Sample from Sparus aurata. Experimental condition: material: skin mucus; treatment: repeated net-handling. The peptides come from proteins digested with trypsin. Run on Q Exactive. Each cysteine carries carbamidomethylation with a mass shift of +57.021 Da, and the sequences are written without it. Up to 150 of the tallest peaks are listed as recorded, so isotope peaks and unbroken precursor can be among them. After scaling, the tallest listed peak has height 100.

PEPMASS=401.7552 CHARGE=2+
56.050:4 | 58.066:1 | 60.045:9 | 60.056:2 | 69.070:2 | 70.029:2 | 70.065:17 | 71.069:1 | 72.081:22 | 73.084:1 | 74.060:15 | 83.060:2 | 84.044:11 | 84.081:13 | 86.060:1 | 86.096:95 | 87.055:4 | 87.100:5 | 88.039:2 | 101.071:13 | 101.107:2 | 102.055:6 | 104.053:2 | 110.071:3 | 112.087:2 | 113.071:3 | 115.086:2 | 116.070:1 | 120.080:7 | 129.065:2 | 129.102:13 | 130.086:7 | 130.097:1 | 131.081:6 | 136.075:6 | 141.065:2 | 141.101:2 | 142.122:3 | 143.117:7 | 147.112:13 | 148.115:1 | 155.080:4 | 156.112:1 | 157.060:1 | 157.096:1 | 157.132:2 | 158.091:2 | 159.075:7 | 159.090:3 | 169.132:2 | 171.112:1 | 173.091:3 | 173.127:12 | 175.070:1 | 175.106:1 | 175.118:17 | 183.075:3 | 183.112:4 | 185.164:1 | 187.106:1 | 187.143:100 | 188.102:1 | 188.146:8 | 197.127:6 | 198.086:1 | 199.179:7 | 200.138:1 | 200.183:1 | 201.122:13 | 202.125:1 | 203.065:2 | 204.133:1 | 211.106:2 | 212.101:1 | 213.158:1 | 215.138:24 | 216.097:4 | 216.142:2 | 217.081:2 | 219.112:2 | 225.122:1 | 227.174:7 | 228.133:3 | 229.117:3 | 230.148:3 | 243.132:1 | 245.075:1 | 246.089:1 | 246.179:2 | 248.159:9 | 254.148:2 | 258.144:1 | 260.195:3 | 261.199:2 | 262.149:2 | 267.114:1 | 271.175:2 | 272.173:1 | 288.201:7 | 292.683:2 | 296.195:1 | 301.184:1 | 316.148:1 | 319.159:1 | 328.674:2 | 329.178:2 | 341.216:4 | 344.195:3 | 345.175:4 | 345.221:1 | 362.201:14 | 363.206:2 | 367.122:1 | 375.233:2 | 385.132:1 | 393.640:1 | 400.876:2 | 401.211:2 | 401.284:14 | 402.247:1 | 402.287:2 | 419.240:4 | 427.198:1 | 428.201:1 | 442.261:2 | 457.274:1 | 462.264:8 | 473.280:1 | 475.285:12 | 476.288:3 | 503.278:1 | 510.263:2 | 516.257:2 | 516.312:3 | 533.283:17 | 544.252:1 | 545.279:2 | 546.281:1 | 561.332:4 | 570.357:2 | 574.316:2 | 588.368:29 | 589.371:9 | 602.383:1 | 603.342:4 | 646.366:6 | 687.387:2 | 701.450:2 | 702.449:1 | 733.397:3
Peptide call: TLLLNTK, 99%
Modified residues: none | Elemental formula: C36H67N9O11 | Calculated monoisotopic mass: 801.4960 Da | Precursor error: -0.2 ppm | Explained intensity: 54% | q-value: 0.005 | Taxon: Sparus aurata | Measured neutral mass: 801.496 Da | Order taken from the database: none
Assigned peaks: 74.060: a1+; 84.081: immonium K-NH3; 86.096: immonium L/I; 87.055: immonium N; 87.100: immonium L/I isotope; 101.107: immonium K; 129.102: y1-H2O+; 130.086: y1-NH3+; 147.112: y1+; 148.115: y1+ isotope; 187.143: a2+; 188.102: int NT-CO; 188.146: a2+ isotope; 197.127: b2-H2O+; 198.086: int NT-H2O; 199.179: int LL-CO; 200.138: int LN-CO; 200.183: int LL-CO isotope; 215.138: b2+; 216.097: int NT; 216.142: b2+ isotope; 227.174: int LL; 228.133: int LN; 230.148: y2-H2O+; 248.159: y2+; 329.178: int LNT; 341.216: int LLN; 344.195: y3-H2O+; 345.175: y3-NH3+; 362.201: y3+; 363.206: y3+ isotope; 442.261: int LLNT; 457.274: y4-H2O+; 475.285: y4+; 476.288: y4+ isotope; 570.357: y5-H2O+; 588.368: y5+; 589.371: y5+ isotope; 701.450: y6+; 702.449: y6+ isotope